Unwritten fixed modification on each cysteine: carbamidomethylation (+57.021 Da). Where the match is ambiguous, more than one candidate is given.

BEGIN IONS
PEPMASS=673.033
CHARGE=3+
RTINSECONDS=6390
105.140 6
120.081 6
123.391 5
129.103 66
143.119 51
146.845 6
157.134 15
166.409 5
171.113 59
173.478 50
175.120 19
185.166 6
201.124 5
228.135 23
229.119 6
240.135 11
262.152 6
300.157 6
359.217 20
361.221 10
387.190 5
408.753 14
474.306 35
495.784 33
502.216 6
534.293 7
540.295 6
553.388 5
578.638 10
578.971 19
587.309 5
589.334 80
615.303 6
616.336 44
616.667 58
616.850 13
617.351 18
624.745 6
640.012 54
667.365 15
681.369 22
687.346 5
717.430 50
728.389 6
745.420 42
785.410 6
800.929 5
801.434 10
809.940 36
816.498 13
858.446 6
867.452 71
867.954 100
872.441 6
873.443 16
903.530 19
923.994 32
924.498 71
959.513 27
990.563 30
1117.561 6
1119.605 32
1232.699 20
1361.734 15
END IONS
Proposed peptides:
1) VAIDEKEIESSVKDIVSR [confident]
Elemental formula: C86H149N23O32
Backbone bonds with an ion: 17 of 17
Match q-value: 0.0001
From protein: Uncharacterized protein (DVU_0851, Q72DS8)
Peak labels: 175.120: y1; 262.152: y2; 361.221: y3; 474.306: y4; 589.334: y5; 717.430: y6; 359.217: y6^2+; 816.498: y7; 408.753: y7^2+; 903.530: y8; 990.563: y9; 495.784: y9^2+; 1119.605: y10; 1232.699: y11; 616.850: y11^2+; 1361.734: y12; 681.369: y12^2+; 745.420: y13^2+; 809.940: y14^2+; 867.452: y15^2+; 578.638: y15^3+; 923.994: y16^2+; 616.336: y16^3+; 959.513: y17^2+; 640.012: y17^3+; 171.113: b2; 785.410: b7; 800.929: y14-H2O^2+; 801.434: y14-NH3^2+; 858.446: y15-H2O^2+; 143.119: a2; 667.365: precursor-NH3^3+; 201.124: internal-ID-CO; 229.119: internal-ID; 300.157: internal-AID; 387.190: internal-EKE; 502.216: internal-DEKE; 578.971: y15^3+ M+1; 616.667: y16^3+ M+1; 617.351: y11^2+ M+1; 867.954: y15^2+ M+1; 924.498: y16^2+ M+1

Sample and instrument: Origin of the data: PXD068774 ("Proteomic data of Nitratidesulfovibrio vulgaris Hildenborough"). Organism(s): Nitratidesulfovibrio vulgaris str. Hildenborough. Protease for the digest: trypsin. Setup: Orbitrap Fusion, HCD.